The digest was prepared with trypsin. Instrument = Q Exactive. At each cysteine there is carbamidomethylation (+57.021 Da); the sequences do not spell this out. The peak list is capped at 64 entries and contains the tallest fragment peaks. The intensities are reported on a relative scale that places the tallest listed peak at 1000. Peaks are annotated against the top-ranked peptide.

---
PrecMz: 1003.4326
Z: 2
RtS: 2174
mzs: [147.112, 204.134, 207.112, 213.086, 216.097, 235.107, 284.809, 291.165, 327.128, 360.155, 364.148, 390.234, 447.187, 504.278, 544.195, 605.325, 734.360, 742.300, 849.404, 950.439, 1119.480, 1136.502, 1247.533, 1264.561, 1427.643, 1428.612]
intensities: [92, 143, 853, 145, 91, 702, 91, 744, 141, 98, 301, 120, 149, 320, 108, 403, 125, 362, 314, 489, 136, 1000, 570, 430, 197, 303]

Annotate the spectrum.
1136.502: y11+, 207.112: a2+, 291.165: y3+, 235.107: b2+, 1247.533: y12-NH3+, 950.439: y9+, 1264.561: y12+, 605.325: y6+, 742.300: b6+, 504.278: y5+, 364.148: b3+, 447.187: b4-H2O+, 204.134: y2+, 1119.480: y11-NH3+, 734.360: y7+, 390.234: y4+, 147.112: y1+, 216.097: TN internal

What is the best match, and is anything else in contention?
SFETNYQGETDETNVSGK
Confidence in the match: secure, 99%

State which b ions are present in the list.
b2, b3 and b6.